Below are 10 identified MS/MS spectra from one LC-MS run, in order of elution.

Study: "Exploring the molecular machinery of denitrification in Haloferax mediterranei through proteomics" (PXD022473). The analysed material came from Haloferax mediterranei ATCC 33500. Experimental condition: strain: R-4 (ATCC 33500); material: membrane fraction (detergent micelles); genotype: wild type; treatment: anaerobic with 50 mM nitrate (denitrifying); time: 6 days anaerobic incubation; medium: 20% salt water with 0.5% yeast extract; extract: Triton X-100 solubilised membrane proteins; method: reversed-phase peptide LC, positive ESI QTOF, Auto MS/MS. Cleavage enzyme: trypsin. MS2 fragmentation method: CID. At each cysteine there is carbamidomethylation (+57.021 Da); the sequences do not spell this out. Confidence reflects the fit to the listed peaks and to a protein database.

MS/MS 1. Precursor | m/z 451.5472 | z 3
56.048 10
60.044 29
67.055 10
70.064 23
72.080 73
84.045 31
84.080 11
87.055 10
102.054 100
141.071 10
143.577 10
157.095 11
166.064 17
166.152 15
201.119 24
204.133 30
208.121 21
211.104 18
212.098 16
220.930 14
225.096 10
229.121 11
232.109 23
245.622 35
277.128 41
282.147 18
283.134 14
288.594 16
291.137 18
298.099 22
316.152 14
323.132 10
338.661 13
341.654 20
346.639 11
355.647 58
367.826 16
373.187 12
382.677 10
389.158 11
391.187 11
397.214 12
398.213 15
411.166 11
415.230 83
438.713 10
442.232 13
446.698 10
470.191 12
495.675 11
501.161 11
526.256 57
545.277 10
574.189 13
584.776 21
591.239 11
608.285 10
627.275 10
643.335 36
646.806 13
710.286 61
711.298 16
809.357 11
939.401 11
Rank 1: SPHCVEVEPNGK
Assignment confidence: fairly confident, 90%
Matched intensity: 50%; Bond coverage: 5 of 11; Protein match: Nitrous-oxide reductase (nosZ, I3R9L6); Position in protein: 362-373; Order not fixed by the main ion series: S1-P2, H3-E6, P9-N10, G11-K12
What each peak is:
  102.05 Imm-E
  415.23 y4
  72.08 Imm-V
  710.29 b6
  355.65 b6^2+
  526.26 y5-H2O
  643.34 y6
  84.05 Imm-E-H2O
  204.13 y2
  60.04 a1
  70.06 Imm-P
  208.12 y4^2+
  584.78 y10^2+
  809.36 b7
  346.64 b6-H2O^2+
  84.08 Imm-K-NH3
  157.10 a2
  87.06 Imm-N

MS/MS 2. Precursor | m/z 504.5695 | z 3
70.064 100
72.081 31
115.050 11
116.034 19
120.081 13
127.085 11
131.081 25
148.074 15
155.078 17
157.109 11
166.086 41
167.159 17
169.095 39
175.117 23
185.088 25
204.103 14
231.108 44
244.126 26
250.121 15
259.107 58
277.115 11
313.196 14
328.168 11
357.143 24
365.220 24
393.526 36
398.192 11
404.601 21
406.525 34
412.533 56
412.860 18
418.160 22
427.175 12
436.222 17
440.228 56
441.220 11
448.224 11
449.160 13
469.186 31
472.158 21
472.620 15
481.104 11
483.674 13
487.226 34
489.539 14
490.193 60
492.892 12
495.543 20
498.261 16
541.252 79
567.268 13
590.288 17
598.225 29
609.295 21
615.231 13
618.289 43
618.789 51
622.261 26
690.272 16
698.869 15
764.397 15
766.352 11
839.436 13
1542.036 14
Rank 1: EFGPSDPQNVEHR
Assignment confidence: fairly confident, 90%
Matched intensity: 33%; Bond coverage: 5 of 12; Protein match: Glycerol kinase (glpK, I3R4Z8); Position in protein: 480-492; Order not fixed by the main ion series: E1-F2, G3-P4, S5-D6, P7-V10, E11-H12
What each peak is:
  70.06 Imm-P
  541.25 y9^2+
  259.11 b2-H2O
  440.23 y7^2+
  618.79 y11^2+ 13C
  618.29 y11^2+
  72.08 Imm-V
  175.12 y1
  609.30 y11-H2O^2+
  120.08 Imm-F
  615.23 b6-H2O
  157.11 y1-H2O
  441.22 y3
  277.12 b2

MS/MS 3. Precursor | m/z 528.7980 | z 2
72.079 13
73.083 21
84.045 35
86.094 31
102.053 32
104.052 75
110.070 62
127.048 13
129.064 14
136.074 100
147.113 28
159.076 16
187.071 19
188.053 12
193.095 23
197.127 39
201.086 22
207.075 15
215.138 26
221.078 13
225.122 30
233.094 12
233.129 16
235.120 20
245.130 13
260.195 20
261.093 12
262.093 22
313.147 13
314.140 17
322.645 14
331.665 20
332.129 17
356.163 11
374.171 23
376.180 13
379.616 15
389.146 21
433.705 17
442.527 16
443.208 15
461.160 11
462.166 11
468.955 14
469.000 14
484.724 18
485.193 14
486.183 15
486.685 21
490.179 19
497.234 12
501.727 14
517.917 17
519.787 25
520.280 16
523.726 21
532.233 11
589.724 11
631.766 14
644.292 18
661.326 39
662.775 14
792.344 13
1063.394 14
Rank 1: HPYTQGLLK
Assignment confidence: fairly confident, 85%
Matched intensity: 25%; Bond coverage: 3 of 8; Protein match: Nickel import system ATP-binding protein NikD (oppD2, I3R0P3); Position in protein: 255-263; Order not fixed by the main ion series: H1-P2, Y3-L7
What each peak is:
  136.07 Imm-Y
  110.07 Imm-H
  84.05 Imm-Q-NH3
  86.09 Imm-L/I
  147.11 y1
  519.79 parent-H2O^2+
  235.12 b2
  260.20 y2
  520.28 parent-NH3^2+

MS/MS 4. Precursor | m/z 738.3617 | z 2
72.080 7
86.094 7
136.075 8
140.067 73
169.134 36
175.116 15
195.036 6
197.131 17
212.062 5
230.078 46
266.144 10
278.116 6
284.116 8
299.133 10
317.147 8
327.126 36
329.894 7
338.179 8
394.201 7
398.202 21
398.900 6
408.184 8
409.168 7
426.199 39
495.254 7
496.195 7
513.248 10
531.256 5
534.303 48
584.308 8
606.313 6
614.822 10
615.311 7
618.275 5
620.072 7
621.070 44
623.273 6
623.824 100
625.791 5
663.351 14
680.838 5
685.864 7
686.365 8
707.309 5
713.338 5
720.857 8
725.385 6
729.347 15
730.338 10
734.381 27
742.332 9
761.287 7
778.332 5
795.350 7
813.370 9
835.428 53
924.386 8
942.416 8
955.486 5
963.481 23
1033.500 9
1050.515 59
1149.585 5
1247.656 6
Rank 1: DNPVSQTAEPVYR
Assignment confidence: confident, 99%
Matched intensity: 64%; Bond coverage: 11 of 12; Protein match: NADH dehydrogenase, subunit CD (Ubiquinone) (nuoCD, I3R386); Position in protein: 104-116; Order not fixed by the main ion series: P10-V11
What each peak is:
  623.82 y11^2+
  1050.52 y9
  835.43 y7
  534.30 y4
  230.08 b2
  426.20 b4
  327.13 b3
  734.38 y6
  963.48 y8
  398.20 a4
  729.35 parent-H2O^2+
  175.12 y1
  663.35 y5
  614.82 y11-H2O^2+
  299.13 a3
  813.37 b8
  1033.50 y9-NH3
  742.33 b7
  136.08 Imm-Y
  338.18 y2
  942.42 b9
  408.18 b4-H2O
  317.15 int(SQT)
  615.31 y11-NH3^2+
  409.17 b4-NH3
  795.35 b8-H2O
  72.08 Imm-V
  496.20 b5-NH3
  623.27 b6-H2O
  1149.59 y10
  680.84 y12^2+

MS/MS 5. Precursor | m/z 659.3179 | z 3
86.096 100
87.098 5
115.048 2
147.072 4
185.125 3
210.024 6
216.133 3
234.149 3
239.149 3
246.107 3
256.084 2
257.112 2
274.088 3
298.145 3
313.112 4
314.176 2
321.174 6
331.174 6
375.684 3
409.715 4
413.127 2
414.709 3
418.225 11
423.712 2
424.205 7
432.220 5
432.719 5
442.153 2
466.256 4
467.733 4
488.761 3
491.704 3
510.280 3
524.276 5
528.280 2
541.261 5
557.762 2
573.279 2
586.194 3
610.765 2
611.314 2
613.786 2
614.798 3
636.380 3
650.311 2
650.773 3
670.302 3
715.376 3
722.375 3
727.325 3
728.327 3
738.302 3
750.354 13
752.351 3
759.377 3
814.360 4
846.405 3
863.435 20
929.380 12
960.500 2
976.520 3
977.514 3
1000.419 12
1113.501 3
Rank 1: LVHDNGNIIADSGEGYSSK
Assignment confidence: confident, 99%
Matched intensity: 62%; Bond coverage: 10 of 18; Protein match: DUF1508 domain-containing protein (HFX_2916, I3R8M6); Position in protein: 19-37; Order not fixed by the main ion series: L1-N7, G15-Y16, S18-K19
What each peak is:
  86.10 Imm-L/I
  863.44 b8
  750.35 b7
  1000.42 y10
  929.38 y9
  321.17 y3
  432.72 b8^2+ 13C
  541.26 y5
  524.28 b10^2+
  432.22 b8^2+
  814.36 y8
  1113.50 y11
  846.41 b8-NH3
  488.76 b9^2+
  234.15 y2
  375.68 b7^2+
  491.70 y10-H2O^2+
  216.13 y2-H2O
  670.30 y6
  727.33 y7
  976.52 b9
  573.28 b11-NH3^2+
  423.71 b8-NH3^2+

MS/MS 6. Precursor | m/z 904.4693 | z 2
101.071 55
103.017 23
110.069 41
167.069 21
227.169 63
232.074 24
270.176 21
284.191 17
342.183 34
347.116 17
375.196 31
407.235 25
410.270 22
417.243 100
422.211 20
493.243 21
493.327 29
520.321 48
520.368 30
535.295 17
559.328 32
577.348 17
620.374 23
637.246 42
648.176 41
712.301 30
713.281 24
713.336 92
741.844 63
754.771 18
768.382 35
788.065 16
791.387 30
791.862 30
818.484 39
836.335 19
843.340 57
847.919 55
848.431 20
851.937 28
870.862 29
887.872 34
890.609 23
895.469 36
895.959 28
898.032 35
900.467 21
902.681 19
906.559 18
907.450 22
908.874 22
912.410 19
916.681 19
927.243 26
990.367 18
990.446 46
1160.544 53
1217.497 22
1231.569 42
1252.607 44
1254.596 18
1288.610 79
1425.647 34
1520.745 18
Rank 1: LLVGHGAGISENAGDELR
Assignment confidence: confident, 99%
Matched intensity: 42%; Bond coverage: 10 of 17; Order not fixed by the main ion series: G8-I9, S10-D15, L17-R18
What each peak is:
  417.24 y3
  713.34 y14^2+
  1288.61 y13
  741.84 y15^2+
  847.92 y17^2+
  1160.54 y11
  520.32 b5
  990.45 y9
  1231.57 y12
  110.07 Imm-H
  818.48 b9
  895.47 parent-H2O^2+
  1425.65 y14
  559.33 b6-H2O
  791.39 y16^2+
  895.96 parent-NH3^2+
  407.24 int(LVGH)
  1520.75 b16
  577.35 b6

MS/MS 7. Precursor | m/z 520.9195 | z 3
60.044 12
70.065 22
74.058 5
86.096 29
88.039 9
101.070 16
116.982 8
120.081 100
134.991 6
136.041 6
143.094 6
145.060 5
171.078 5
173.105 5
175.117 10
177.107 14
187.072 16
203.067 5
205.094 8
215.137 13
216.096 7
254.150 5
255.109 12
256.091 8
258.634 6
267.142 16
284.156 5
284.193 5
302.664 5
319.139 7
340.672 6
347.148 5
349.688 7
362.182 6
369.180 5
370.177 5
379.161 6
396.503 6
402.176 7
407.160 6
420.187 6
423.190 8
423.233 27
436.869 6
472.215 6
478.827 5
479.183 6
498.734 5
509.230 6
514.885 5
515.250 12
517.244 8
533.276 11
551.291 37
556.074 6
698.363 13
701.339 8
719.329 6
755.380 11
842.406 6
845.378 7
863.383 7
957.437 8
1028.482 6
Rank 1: FGNTLADSGFQTFR
Assignment confidence: confident, 99%
Matched intensity: 67%; Bond coverage: 11 of 13; Order not fixed by the main ion series: F1-G2, T12-F13
What each peak is:
  120.08 Imm-F
  551.29 y4
  86.10 Imm-L/I
  423.23 y3
  187.07 int(AD)
  101.07 Imm-Q
  267.14 y4-H2O^2+
  215.14 int(TL)
  698.36 y5
  60.04 Imm-S
  515.25 parent-NH3^3+
  755.38 y6
  533.28 b5
  175.12 y1
  88.04 Imm-D
  205.09 b2
  957.44 y8
  701.34 b7-H2O
  402.18 b4-H2O
  845.38 b9-H2O
  319.14 b3
  349.69 y5^2+
  216.10 int(NT)
  863.38 b9
  1028.48 y9
  842.41 y7
  420.19 b4
  719.33 b7
  145.06 int(SG)
  203.07 int(DS)
  74.06 Imm-T

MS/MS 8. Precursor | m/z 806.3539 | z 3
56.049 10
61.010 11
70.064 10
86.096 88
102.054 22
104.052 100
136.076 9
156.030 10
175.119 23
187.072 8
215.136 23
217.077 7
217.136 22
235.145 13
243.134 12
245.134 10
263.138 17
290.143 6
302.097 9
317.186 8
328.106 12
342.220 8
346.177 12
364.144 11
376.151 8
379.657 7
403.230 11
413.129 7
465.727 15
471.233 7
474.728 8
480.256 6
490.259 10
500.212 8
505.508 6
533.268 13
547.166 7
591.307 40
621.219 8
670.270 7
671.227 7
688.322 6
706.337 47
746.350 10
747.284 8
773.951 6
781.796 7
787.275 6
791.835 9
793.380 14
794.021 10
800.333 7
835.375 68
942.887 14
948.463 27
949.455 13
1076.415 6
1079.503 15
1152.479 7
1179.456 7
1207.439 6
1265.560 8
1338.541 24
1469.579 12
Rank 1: VYVGNPYDEDGEMLEDTSLDR
Assignment confidence: confident, 99%
Matched intensity: 71%; Bond coverage: 13 of 20; Protein match: Large ribosomal subunit protein uL13 (rpl13P, I3R8A4); Position in protein: 103-123; Order not fixed by the main ion series: V1-Y2, V3-N5, P6-Y7, D8-D10, G11-E12
What each peak is:
  104.05 Imm-M
  86.10 Imm-L/I
  835.38 y7
  706.34 y6
  591.31 y5
  948.46 y8
  1338.54 b12
  175.12 y1
  215.14 int(LE-CO)
  102.05 Imm-E
  263.14 b2
  465.73 y8-H2O^2+
  1079.50 y9
  942.89 y16^2+
  793.38 b7
  235.15 a2
  533.27 b5
  243.13 int(LE)
  1469.58 b13
  403.23 y3
  490.26 y4
  70.06 Imm-P
  302.10 int(EDG)
  136.08 Imm-Y
  1265.56 y11
  187.07 int(GE)
  474.73 y8^2+
  376.15 int(PYD)
  1152.48 b10
  688.32 y6-H2O
  290.14 y2

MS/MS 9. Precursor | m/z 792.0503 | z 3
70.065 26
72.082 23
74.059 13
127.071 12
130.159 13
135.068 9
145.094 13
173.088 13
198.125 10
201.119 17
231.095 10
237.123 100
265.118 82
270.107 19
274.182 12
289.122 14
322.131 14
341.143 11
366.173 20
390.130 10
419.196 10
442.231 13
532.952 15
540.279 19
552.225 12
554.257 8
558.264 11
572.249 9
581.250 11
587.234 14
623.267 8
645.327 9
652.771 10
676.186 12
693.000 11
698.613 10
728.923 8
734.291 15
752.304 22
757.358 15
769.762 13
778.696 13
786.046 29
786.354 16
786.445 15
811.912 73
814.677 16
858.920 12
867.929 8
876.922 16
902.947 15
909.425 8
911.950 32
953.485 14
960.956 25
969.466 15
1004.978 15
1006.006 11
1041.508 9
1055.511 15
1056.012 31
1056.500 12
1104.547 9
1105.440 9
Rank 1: TYTADAEPGDTVTVAGWVHEVR
Assignment confidence: fairly confident, 90%
Matched intensity: 60%; Bond coverage: 9 of 21; Protein match: Aspartate--tRNA(Asp/Asn) ligase (aspS, I3R2A4); Position in protein: 5-26; Order not fixed by the main ion series: T1-Y2, P8-V14, A15-V18, H19-E20, V21-R22
What each peak is:
  237.12 a2
  265.12 b2
  811.91 y15^2+
  911.95 y17^2+
  1056.01 y20^2+ 13C
  786.05 parent-H2O^3+
  70.07 Imm-P
  960.96 y18-NH3^2+
  72.08 Imm-V
  752.30 b7
  366.17 int(VHE)
  540.28 y4
  270.11 int(PGD)
  786.35 parent-NH3^3+
  902.95 y17-H2O^2+
  1004.98 y19^2+
  734.29 b7-H2O
  1055.51 y20^2+
  969.47 y18^2+
  953.49 y8
  74.06 a1
  274.18 y2
  552.23 b5
  419.20 b4-H2O
  623.27 b6
  867.93 y16-NH3^2+

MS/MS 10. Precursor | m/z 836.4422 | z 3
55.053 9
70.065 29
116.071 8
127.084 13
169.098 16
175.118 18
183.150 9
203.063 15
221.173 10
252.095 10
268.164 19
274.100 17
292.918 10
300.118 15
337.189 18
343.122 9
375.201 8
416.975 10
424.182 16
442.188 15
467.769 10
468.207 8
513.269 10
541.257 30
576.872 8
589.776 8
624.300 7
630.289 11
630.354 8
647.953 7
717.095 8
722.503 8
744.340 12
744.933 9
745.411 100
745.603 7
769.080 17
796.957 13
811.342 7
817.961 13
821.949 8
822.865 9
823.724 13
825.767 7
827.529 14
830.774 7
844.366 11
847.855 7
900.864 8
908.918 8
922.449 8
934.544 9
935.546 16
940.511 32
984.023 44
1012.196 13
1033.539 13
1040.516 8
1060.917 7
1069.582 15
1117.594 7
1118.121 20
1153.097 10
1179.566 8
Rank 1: SDAPAVSPDSVSLSFLPLAHVLER
Assignment confidence: fairly confident, 90%
Matched intensity: 37%; Bond coverage: 7 of 23; Protein match: Acyl-CoA synthetase (faa1, I3R642); Position in protein: 250-273; Order not fixed by the main ion series: S1-D2, P4-A5, P8-L16, P17-E23
What each peak is:
  984.02 y18^2+
  940.51 y17^2+
  541.26 b6
  70.07 Imm-P
  268.16 int(PAV)
  175.12 y1
  769.08 y22^3+
  274.10 b3
  424.18 b5-H2O
  300.12 int(SPD)
  442.19 b5
  203.06 b2
  1033.54 y19^2+
  467.77 y8^2+
  1153.10 y22^2+
  934.54 y8
  830.77 parent-NH3^3+
  1117.59 y21^2+